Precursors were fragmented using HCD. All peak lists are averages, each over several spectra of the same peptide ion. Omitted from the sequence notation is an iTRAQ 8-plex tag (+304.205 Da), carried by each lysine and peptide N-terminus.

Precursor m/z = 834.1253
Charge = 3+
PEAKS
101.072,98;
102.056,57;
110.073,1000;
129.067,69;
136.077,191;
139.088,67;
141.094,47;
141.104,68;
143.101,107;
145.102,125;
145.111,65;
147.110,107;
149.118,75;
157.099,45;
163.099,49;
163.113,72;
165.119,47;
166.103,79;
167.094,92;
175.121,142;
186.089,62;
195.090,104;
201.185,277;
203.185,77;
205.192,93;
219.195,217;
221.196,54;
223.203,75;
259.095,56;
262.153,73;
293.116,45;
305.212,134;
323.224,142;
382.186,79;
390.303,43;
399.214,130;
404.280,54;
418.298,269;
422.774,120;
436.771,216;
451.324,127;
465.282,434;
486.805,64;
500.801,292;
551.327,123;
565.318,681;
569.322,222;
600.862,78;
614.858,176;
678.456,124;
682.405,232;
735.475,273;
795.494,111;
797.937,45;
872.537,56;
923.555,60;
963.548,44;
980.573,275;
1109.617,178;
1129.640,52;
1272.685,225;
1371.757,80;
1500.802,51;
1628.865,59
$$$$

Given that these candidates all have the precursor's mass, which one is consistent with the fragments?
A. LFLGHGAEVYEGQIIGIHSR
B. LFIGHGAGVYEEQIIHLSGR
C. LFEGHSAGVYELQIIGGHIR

A (LFLGHGAEVYEGQIIGIHSR).

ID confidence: 99%
Labelled peaks:
m/z 101.07: Imm-Q
m/z 102.06: Imm-E
m/z 110.07: Imm-H
m/z 129.07: int GA
m/z 136.08: Imm-Y
m/z 167.09: int GH-CO
m/z 175.12: y1
m/z 186.09: int GQ
m/z 195.09: int GH
m/z 262.15: y2
m/z 293.12: int YE
m/z 305.21: intact tag
m/z 382.19: y3-NH3
m/z 390.30: a1
m/z 399.21: y3
m/z 418.30: b1
m/z 436.77: b5^2
m/z 465.28: b6^2
m/z 500.80: b7^2
m/z 565.32: b8^2
m/z 569.32: y5
m/z 614.86: b9^2
m/z 678.46: b3
m/z 682.41: y6
m/z 735.48: b4
m/z 795.49: y7
m/z 872.54: b5
m/z 923.56: y8
m/z 963.55: y9-NH3
m/z 980.57: y9
m/z 1109.62: y10
m/z 1129.64: b8
m/z 1272.69: y11
m/z 1371.76: y12
m/z 1500.80: y13
m/z 1628.87: y15